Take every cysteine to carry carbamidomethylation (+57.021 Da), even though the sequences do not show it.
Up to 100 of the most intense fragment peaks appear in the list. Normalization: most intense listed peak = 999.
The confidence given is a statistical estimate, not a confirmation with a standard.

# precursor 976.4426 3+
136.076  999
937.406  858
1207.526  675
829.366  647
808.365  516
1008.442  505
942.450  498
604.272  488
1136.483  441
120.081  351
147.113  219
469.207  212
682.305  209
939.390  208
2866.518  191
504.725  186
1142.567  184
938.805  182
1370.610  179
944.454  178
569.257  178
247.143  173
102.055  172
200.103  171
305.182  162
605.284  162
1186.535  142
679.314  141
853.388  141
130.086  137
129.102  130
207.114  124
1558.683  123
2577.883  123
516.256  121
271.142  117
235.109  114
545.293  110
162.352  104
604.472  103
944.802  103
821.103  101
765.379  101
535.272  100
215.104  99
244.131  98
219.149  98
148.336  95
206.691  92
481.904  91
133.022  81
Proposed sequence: RMVEYEEAQAYADDNSLLFM[Oxidation]ETSAK 99%
Elemental formula: C125H191N31O46S2
Calculated mass: 2926.3001 Da
Precursor error: +2.0 ppm
Explained intensity: 74%
Backbone bonds with an ion: 15 of 24
Organism: Homo sapiens
Neutral mass: 2926.306 Da
Residues the ladder does not order: R1-E4, A12-N15, S16-L17, E21-T22, S23-A24
Peak annotations: 102.055 Imm-E, 120.081 Imm-F, 129.102 y1-H2O, 130.086 y1-NH3, 136.076 Imm-Y, 147.113 y1, 200.103 int. AQ, 207.114 int. AY-CO, 235.109 int. AY, 305.182 y3, 469.207 b7^2, 504.725 b8^2, 516.256 b4, 535.272 y5, 604.272 b10^2, 679.314 b5, 682.305 y6, 765.379 y7-CH4SO, 808.365 b6, 829.366 y7, 937.406 b7, 942.450 y8, 1008.442 b8, 1136.483 b9, 1142.567 y10, 1207.526 b10, 1370.610 b11

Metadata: Sample source (organism): Homo sapiens. Sample conditions: method: Q Exactive, LC-MS/MS. For digestion, trypsin was used. Fragmented by HCD.